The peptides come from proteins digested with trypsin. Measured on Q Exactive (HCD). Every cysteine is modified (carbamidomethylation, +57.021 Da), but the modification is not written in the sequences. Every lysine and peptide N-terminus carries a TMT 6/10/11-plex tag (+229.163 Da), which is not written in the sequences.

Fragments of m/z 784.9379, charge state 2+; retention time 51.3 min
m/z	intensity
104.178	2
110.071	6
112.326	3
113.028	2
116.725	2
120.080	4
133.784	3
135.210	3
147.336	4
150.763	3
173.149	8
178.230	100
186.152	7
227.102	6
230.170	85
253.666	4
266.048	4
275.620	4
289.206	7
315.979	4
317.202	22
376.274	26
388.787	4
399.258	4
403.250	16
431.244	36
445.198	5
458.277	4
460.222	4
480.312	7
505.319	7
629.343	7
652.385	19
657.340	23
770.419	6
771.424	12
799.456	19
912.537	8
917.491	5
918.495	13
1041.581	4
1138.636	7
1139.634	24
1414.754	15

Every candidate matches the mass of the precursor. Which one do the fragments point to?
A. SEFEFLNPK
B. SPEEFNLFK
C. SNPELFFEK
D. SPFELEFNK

C; SNPELFFEK.

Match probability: 0.99
Explained peaks: y1 376.27, y2 505.32, y3 652.39, y4 799.46, y5 912.54, y6 1041.58, y7 1138.64, b1 317.20, b2 431.24, b4 657.34, b5 770.42, b6 917.49, a1 289.21, a2 403.25, a4 629.34, F immonium 120.08, whole tag 230.17